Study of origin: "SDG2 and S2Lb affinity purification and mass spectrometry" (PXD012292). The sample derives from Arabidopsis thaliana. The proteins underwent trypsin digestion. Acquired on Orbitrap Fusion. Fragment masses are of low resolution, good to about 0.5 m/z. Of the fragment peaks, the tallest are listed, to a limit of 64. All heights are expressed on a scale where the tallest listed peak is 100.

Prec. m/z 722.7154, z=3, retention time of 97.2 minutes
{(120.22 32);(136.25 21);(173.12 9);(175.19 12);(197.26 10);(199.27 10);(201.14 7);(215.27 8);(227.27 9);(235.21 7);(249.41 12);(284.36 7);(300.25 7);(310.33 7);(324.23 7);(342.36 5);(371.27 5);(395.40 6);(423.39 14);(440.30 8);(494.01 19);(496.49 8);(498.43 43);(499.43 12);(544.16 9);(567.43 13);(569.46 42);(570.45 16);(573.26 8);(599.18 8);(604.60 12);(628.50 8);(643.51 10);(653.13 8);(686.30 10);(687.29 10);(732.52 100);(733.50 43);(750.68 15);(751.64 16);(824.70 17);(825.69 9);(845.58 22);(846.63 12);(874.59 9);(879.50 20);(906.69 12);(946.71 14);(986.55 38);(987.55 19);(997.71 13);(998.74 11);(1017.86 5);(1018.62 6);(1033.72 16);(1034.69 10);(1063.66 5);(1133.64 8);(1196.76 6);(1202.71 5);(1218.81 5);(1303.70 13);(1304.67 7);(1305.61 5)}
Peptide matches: unknown
Neutral mass: 2165.124 Da